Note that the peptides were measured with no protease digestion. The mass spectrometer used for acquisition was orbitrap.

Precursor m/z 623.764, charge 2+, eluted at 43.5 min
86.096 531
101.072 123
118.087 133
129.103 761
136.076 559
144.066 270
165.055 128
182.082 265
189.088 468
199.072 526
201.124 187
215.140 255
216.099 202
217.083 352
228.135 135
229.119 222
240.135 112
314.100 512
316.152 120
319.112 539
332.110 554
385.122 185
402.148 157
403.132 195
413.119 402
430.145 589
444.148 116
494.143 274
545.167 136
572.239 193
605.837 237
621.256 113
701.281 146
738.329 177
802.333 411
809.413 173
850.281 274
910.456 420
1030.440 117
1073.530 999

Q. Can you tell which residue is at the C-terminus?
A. Y, tyrosine.

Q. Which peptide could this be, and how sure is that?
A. DTDLTEKM(ox)DY
Match probability: 0.99

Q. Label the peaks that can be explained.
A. {"182.08": "y1", "444.15": "y3", "572.24": "y4", "701.28": "y5", "802.33": "y6", "1030.44": "y8", "217.08": "b2", "332.11": "b3", "738.33": "y6-CH4SO", "199.07": "b2-H2O", "314.10": "b3-H2O", "189.09": "a2", "86.10": "imm(L/I)", "136.08": "imm(Y)"}

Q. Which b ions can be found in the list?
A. b2 and b3.

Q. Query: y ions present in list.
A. y1, y3, y4, y5, y6 and y8.